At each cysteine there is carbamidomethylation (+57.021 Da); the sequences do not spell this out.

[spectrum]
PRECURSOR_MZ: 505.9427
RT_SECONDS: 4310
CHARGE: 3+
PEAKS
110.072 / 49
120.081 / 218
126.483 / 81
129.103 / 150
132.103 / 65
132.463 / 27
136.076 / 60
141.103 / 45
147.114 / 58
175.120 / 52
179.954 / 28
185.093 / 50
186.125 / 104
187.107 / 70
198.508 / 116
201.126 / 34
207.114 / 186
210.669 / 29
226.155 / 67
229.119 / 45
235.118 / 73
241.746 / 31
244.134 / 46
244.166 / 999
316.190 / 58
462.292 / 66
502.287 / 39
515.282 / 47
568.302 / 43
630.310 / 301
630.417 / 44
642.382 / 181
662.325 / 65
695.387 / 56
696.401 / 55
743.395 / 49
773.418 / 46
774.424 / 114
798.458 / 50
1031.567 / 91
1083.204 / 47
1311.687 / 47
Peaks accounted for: y1 at 147.114 | y2 at 244.166 | y5 at 515.282 | y6 at 630.310 | y7 at 743.395 | b6 at 642.382 | b7 at 773.418 | y1-H2O at 129.103 | y2-H2O at 226.155 | internal DL at 229.119
Likeliest peptide: KDLLTAMLDGVDPK
Confidence: 90%
Modifications: none; Elemental formula: C66H114N16O22S; Share of listed intensity explained: 48%; Cleavages seen: 6 of 13; Protein: Bifunctional cytochrome P450/NADPH--P450 reductase (SMACR_07143, A0A8S8ZDS1); Location: 239-252; Order not shown by the fragments: K1-A6, G10-D12

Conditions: The material is from Sordaria macrospora. Sample conditions: strain: R19027 (wild type); genotype: wild type; genome: PRJNA391581; material: mycelium; time: 7 days; medium: BMM liquid medium; method: trypsin digestion, pH 8. Proteolysis: trypsin.